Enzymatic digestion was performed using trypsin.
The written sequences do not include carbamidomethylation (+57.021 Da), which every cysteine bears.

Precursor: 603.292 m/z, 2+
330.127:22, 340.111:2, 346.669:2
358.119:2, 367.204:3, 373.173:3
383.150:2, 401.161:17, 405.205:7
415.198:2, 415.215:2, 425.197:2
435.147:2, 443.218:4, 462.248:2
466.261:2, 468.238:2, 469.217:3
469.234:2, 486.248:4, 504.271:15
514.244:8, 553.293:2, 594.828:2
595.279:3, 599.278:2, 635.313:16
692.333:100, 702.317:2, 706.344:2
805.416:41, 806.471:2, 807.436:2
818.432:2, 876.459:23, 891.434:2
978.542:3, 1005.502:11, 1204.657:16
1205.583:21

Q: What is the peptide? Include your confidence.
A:
1. AQ(deam)EALGMVETR, probability 98%

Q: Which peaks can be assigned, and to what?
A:
y3 405.205
y4 504.271
y5 635.313
y6 692.333
y6^2+ 346.669
y7 805.416
y8 876.459
y9 1005.502
b3 330.127
b4 401.161
b5 514.244
b7 702.317
b4-H2O 383.150
a5 486.248

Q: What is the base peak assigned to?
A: What appears at m/z 692.333 is y6, namely the last 6 residues (GMVETR), charge 1+.

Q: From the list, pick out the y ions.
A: y3, y4, y5, y6, y7, y8 and y9.